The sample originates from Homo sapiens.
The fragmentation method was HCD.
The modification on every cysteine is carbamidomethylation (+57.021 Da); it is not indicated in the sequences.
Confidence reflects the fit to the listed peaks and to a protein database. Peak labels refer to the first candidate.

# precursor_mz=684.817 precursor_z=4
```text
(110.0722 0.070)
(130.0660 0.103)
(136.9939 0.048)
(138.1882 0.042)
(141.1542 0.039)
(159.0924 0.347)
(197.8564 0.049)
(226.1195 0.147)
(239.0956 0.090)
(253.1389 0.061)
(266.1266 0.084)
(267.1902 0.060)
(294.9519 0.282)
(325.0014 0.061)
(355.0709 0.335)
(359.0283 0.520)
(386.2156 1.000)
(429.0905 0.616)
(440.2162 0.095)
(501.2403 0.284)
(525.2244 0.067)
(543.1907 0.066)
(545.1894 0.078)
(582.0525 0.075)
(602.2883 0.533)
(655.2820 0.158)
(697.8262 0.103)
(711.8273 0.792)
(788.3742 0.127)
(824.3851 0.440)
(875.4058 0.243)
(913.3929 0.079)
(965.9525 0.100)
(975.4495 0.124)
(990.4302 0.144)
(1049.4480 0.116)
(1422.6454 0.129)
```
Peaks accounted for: y3 = 386.2156 | y4 = 501.2403 | y5 = 602.2883 | y6 = 788.3742 | y7 = 875.4058 | y8 = 990.4302 | b2 = 266.1266 | b9 = 1049.4480 | b9++ = 525.2244 | b11++ = 655.2820 | b12 = 1422.6454 | b12++ = 711.8273 | b14++ = 824.3851 | b17-H2O++ = 965.9525 | int. PQ = 226.1195 | int. PQVD = 440.2162 | Imm-H = 110.0722 | Imm-W = 159.0924
Putative peptide: HQNMGMNVHPYIPQVDSWTDPNR [secure]
Molecular formula: C118H174N36O36S2; Backbone bonds with an ion: 11 of 22; Protein match: Homeobox protein Hox-D10 (HOXD10, P28358); Species: Homo sapiens; Order not shown by the fragments: H1-Q2, N3-H9, P10-Y11, P13-Q14, P21-R23